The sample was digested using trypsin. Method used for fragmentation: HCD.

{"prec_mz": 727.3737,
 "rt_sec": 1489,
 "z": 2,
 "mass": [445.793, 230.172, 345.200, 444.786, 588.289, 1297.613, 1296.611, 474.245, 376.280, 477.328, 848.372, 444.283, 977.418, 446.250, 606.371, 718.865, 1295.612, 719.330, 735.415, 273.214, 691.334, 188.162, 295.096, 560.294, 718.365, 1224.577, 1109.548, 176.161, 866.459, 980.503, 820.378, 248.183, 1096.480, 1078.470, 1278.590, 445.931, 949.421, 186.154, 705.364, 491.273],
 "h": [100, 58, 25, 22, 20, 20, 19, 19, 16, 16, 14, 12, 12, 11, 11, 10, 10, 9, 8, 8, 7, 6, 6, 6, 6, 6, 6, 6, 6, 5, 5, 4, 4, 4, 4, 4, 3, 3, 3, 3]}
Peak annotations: 376.280 [y1] | 477.328 [y2] | 606.371 [y3] | 735.415 [y4] | 866.459 [y5] | 980.503 [y6] | 1109.548 [y7] | 345.200 [b1] | 474.245 [b2] | 588.289 [b3] | 719.330 [b4] | 848.372 [b5] | 977.418 [b6] | 1078.470 [b7] | 446.250 [a2] | 560.294 [a3] | 691.334 [a4] | 820.378 [a5] | 949.421 [a6] | 718.365 [p-18^2+] | 718.865 [p-17^2+] | 230.172 [cleaved tag]
Candidate: [TMT6plex]-DENMEETK[TMT6plex] (99%)
Modifications: a TMT 6/10/11-plex tag on the N-terminus and a TMT 6/10/11-plex tag on K8
Calculated monoisotopic mass: 1452.7172 Da
Share of listed intensity explained: 54%
Cleavages seen: 7 of 7
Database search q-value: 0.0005
Neutral mass: 1452.733 Da